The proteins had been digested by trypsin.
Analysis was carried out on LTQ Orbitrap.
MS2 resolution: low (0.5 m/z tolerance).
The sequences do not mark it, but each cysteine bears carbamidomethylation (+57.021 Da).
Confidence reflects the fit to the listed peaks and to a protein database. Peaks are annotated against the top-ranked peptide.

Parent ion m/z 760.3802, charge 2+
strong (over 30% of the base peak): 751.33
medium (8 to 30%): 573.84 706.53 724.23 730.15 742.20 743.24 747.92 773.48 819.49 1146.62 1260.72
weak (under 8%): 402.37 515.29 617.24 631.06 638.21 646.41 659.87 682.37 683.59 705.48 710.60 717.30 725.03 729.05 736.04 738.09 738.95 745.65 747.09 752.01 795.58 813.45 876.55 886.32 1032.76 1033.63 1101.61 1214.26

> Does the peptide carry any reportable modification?
No modification to report.

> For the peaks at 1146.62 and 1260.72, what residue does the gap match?
The difference is 114.10, which corresponds to asparagine (N), residue mass 114.04.

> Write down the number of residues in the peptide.
A total of 12 residues.

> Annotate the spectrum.
402.37 y3+ | 515.29 y4+ | 773.48 y6+ | 1146.62 y9+ | 573.84 y9++ | 1260.72 y10+ | 631.06 y10++ | 876.55 b7+ | 617.24 b5-NH3+ | 730.15 b6-NH3+ | 1101.61 b9-NH3+ | 751.33 precursor-H2O++

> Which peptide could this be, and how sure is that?
QMNPYIEEILNR
How sure: 0.99

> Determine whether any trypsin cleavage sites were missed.
The peptide contains none.